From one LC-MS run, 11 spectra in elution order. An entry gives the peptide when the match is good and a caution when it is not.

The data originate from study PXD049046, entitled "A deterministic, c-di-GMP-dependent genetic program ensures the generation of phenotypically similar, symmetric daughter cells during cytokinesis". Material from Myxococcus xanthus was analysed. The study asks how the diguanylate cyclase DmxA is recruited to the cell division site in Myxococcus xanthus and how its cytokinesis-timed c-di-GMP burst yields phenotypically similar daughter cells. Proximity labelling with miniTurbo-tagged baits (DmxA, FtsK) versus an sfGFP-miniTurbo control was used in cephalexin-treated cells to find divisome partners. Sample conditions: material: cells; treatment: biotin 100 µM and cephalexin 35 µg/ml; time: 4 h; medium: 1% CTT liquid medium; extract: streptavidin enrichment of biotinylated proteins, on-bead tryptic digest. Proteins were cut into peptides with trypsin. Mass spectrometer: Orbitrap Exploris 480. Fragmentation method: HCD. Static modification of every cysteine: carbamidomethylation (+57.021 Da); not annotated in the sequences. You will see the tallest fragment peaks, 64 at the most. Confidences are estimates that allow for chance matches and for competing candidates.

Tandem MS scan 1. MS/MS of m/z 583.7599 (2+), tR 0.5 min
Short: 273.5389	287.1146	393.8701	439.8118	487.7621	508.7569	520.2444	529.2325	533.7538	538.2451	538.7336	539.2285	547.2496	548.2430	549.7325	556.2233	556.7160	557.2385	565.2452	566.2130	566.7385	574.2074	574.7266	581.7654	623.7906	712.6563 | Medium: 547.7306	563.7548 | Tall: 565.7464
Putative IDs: no reliable match

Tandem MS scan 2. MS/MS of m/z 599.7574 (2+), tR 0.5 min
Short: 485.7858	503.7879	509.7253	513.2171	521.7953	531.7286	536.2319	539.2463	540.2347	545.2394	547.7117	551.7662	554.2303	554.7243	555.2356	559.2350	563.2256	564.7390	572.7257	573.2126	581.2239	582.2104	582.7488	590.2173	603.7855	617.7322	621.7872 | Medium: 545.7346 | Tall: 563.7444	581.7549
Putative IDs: no confident match

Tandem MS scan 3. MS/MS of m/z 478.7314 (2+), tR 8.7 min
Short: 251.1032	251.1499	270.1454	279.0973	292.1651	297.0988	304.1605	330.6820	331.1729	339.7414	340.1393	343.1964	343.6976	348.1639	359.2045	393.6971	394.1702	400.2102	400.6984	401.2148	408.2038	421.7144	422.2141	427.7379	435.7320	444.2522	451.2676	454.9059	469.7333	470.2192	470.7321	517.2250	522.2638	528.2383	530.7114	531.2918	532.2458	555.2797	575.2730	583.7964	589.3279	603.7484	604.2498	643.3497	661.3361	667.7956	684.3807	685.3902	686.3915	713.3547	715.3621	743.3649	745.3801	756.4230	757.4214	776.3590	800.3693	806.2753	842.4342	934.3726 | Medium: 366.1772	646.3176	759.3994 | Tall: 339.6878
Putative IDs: no confident match

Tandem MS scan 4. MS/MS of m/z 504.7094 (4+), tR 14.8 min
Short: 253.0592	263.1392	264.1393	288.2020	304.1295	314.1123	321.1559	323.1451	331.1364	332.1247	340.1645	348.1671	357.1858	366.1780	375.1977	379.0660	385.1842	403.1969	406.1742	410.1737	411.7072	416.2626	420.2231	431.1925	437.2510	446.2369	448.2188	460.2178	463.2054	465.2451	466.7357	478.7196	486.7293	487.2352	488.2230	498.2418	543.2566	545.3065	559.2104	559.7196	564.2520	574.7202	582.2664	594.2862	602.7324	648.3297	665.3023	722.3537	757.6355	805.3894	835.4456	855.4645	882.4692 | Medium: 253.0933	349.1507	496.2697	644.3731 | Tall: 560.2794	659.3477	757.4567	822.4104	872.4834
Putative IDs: unknown
Some peaks fit a peptide that may have been co-isolated: HDLVEQLR [z=2] - 253.0933 -> b2, 288.2020 -> y2, 366.1780 -> b3, 416.2626 -> y3, 465.2451 -> b4, 545.3065 -> y4, 594.2862 -> b5, 644.3731 -> y5, 757.4567 -> y6, 872.4834 -> y7

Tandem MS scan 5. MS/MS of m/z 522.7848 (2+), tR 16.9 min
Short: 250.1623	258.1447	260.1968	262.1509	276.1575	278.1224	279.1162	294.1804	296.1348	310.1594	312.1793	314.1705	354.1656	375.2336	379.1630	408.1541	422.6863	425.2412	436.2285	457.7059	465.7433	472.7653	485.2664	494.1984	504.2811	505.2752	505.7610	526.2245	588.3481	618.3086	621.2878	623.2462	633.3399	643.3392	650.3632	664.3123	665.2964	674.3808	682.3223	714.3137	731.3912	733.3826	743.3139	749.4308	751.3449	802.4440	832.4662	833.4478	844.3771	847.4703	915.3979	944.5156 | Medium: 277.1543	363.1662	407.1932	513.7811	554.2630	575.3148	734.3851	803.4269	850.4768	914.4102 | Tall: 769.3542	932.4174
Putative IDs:
#1 QLEVAEISR	probable
Formula: C44H77N13O16; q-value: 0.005
Annotation: 513.7811 -> parent-H2O²⁺, 803.4269 -> y7, 575.3148 -> y5, 674.3808 -> y6, 504.2811 -> y4, 354.1656 -> b3-NH3, 375.2336 -> y3, 262.1509 -> y2
Likely interfering peptide: IYSQFMEK [z=2] - 276.1575 -> y2, 277.1543 -> b2, 407.1932 -> y3, 554.2630 -> y4, 682.3223 -> y5, 769.3542 -> y6, 932.4174 -> y7

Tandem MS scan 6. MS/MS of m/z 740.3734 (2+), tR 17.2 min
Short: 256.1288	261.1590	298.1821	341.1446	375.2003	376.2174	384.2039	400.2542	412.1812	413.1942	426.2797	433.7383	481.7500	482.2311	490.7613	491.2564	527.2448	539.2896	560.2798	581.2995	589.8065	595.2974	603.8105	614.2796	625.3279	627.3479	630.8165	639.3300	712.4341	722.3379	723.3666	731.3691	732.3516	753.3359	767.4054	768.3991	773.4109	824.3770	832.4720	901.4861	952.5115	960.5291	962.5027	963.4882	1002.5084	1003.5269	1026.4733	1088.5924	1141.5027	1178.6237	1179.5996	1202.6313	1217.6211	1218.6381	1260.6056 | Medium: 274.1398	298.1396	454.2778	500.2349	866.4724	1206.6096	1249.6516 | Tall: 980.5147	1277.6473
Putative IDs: unassigned

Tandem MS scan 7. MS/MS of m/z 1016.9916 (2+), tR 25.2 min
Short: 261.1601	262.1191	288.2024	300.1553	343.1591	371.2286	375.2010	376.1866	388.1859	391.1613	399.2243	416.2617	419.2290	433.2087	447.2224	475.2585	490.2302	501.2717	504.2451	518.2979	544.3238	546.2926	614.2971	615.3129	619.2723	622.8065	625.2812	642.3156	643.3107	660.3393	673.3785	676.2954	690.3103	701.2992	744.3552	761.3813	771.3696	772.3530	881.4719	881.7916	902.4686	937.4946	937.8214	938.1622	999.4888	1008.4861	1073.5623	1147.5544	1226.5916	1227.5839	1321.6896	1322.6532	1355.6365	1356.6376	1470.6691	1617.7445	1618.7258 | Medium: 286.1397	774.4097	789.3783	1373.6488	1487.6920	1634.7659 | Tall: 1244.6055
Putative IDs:
#1 VADLFNEPMNQTEQQLR	confident
Formula: C86H137N25O30S; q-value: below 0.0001
Annotation: 1244.6055 -> y10, 286.1397 -> b3, 1487.6920 -> y12, 1373.6488 -> y11, 789.3783 -> b7, 1634.7659 -> y13, 774.4097 -> y6, 371.2286 -> a4, 399.2243 -> b4, 544.3238 -> y4, 622.8065 -> y10²⁺, 902.4686 -> y7, 1227.5839 -> y10-NH3, 546.2926 -> b5, 288.2024 -> y2, 772.3530 -> b7-NH3, 416.2617 -> y3, 447.2224 -> int(ADLF), 300.1553 -> int(ADL), 643.3107 -> b6-NH3, 391.1613 -> int(FNE), 518.2979 -> a5, 1470.6691 -> y12-NH3, 1147.5544 -> y9, 744.3552 -> y12²⁺, 262.1191 -> int(FN), 660.3393 -> b6, 376.1866 -> int(DLF), 1356.6376 -> y11-H2O 13C, 261.1601 -> int(LF), 1355.6365 -> y11-H2O, 504.2451 -> int(LFNE), 1008.4861 -> parent-NH3²⁺, 999.4888 -> y8-NH3, 490.2302 -> int(DLFN), 761.3813 -> a7, 1226.5916 -> y10-H2O, 614.2971 -> y10-NH3²⁺, 771.3696 -> b7-H2O, 375.2010 -> int(LFN)

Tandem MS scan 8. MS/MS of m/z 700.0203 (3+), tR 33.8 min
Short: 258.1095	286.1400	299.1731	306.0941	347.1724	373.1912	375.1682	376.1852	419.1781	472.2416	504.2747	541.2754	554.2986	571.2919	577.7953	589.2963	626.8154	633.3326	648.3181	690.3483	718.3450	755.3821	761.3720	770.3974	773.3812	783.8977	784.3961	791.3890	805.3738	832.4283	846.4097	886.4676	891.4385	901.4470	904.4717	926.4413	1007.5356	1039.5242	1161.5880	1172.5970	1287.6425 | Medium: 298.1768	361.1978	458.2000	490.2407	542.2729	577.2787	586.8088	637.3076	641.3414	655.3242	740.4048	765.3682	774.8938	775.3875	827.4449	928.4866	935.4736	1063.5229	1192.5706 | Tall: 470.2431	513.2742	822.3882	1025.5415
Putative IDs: unidentified
Some peaks fit a peptide that may have been co-isolated: ITTPGGYTIEQLGQFEWR [z=3] - 361.1978 -> y2, 490.2407 -> y3, 637.3076 -> y4, 690.3483 -> b7, 765.3682 -> y5, 791.3890 -> b8, 822.3882 -> y6, 904.4717 -> b9, 935.4736 -> y7, 1192.5706 -> y9

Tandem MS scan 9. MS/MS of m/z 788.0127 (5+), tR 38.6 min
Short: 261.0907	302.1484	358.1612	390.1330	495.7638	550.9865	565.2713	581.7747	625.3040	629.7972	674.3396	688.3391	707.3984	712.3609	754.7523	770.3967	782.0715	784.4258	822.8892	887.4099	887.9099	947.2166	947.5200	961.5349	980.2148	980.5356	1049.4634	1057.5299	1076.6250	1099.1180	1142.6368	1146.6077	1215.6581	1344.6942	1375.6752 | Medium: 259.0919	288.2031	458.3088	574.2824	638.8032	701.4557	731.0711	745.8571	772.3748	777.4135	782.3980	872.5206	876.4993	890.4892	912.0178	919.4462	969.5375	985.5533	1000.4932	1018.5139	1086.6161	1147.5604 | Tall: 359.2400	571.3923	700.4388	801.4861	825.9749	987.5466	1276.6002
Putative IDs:
#1 MEELTGGTFTISSLGQSGGLFATPIINHPEVGILGVHR	probable
Formula: C175H279N47O54S; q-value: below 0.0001
Annotation: 825.9749 -> y15²⁺, 912.0178 -> y17²⁺, 985.5533 -> y18²⁺, 876.4993 -> y16²⁺, 890.4892 -> y26³⁺, 1076.6250 -> y10, 550.9865 -> y15³⁺, 261.0907 -> b2, 390.1330 -> b3, 1142.6368 -> y22²⁺, 1049.4634 -> b10-H2O, 1099.1180 -> y21²⁺
Likely interfering peptide: FTAPHFAFVEEVDATELVALR [z=3] - 288.2031 -> y2, 359.2400 -> y3, 458.3088 -> y4, 571.3923 -> y5, 700.4388 -> y6, 772.3748 -> b7, 801.4861 -> y7, 872.5206 -> y8, 919.4462 -> b8, 987.5466 -> y9, 1018.5139 -> b9, 1086.6161 -> y10, 1147.5604 -> b10, 1215.6581 -> y11, 1276.6002 -> b11, 1344.6942 -> y12, 1375.6752 -> b12

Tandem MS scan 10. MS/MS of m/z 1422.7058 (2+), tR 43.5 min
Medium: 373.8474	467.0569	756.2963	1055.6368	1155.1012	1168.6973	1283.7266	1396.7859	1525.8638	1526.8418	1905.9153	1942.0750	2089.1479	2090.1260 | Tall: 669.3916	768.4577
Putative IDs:
#1 DDAEDPIFSDTLELDLSTVVPSLAGPK	possible
#2 DDAEDPLFSDTLELDLSTVVPSLAGPK	possible
The sequence fits with Ile and with Leu.
Annotation for the first candidate: 669.3916 -> y7, 768.4577 -> y8, 1525.8638 -> y15, 756.2963 -> b7, 1283.7266 -> y13, 1942.0750 -> y19, 2089.1479 -> y20, 1396.7859 -> y14, 1168.6973 -> y12

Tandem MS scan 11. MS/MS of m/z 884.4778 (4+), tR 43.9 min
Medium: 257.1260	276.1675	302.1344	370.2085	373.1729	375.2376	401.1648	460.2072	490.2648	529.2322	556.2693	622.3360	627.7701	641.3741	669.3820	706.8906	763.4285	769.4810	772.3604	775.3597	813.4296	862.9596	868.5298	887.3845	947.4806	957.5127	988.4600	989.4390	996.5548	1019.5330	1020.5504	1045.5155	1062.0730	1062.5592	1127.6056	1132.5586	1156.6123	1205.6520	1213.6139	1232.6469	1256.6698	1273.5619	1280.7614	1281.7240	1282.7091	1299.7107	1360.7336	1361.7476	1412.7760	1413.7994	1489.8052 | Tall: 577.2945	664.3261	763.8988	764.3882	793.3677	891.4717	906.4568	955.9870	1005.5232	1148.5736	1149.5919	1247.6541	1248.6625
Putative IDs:
#1 VRPFGLVVQLDGMLVEGVVPADALSGGPFRPDAR	probable
Formula: C159H256N44O45S; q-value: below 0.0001
Annotation: 955.9870 -> y19²⁺, 763.8988 -> y15²⁺, 891.4717 -> y18²⁺, 1005.5232 -> y20²⁺, 641.3741 -> b12²⁺, 813.4296 -> y16²⁺, 769.4810 -> b7, 862.9596 -> y17²⁺, 1062.0730 -> y21²⁺, 706.8906 -> b13²⁺, 1281.7240 -> b12, 763.4285 -> b14²⁺, 1489.8052 -> y29²⁺, 868.5298 -> b8, 622.3360 -> y12²⁺, 1127.6056 -> y22²⁺, 1213.6139 -> y24²⁺, 1412.7760 -> b13, 996.5548 -> b19-NH3²⁺, 947.4806 -> y19-NH3²⁺